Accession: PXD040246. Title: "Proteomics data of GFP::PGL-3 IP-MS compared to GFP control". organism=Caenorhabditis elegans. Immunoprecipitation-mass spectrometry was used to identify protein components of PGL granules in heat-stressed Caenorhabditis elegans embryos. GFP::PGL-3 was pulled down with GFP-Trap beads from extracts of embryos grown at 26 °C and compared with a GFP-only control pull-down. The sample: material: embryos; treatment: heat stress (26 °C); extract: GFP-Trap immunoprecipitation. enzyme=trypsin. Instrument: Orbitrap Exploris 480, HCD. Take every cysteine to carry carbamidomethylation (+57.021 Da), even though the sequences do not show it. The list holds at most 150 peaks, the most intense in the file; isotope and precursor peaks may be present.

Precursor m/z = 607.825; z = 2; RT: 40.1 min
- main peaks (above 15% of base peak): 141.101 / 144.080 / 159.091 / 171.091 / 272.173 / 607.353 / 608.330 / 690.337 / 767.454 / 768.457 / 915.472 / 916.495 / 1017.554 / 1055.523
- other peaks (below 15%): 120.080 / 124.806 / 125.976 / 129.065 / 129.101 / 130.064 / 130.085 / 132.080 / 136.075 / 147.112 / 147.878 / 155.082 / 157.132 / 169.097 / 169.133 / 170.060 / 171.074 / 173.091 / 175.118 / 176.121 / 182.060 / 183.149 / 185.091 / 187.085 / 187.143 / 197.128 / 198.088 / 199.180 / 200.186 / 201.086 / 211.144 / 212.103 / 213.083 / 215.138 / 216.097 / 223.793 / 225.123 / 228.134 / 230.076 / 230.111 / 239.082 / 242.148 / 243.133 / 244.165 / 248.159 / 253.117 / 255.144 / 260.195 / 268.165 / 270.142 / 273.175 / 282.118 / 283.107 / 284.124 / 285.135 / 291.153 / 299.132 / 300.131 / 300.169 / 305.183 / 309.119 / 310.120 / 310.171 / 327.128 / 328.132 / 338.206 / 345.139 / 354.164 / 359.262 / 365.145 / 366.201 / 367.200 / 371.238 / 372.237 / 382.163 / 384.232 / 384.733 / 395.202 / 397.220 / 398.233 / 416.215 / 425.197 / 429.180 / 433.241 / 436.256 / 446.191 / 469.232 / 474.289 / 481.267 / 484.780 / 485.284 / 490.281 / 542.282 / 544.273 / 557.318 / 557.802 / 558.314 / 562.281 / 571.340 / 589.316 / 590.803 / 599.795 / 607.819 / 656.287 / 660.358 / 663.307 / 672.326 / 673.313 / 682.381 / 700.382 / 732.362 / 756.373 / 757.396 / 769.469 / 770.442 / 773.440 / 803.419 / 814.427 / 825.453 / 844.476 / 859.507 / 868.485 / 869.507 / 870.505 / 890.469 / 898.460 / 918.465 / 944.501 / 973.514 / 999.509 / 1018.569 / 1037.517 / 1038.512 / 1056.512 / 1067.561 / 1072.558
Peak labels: 129.101 y1-H2O, 130.085 y1-NH3, 147.112 y1, 159.091 W immonium, 260.195 y2, 272.173 a2, 273.175 a2 13C, 300.169 b2, 359.262 y3, 474.289 y4, 571.340 y5, 607.819 p++, 700.382 y6, 814.427 y7, 915.472 y8
Match: LWTNEPDVLK (90%)
Mods: none | Formula: C56H87N13O17 | Matched intensity: 14% | Cleavages seen: 8 of 9 | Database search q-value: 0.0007 | Protein match: Death domain-containing protein (thoc-1, Q9N5E3) | Location: 428-437 | Precursor neutral mass: 1213.635 Da | Order not fixed by the main ion series: L1-W2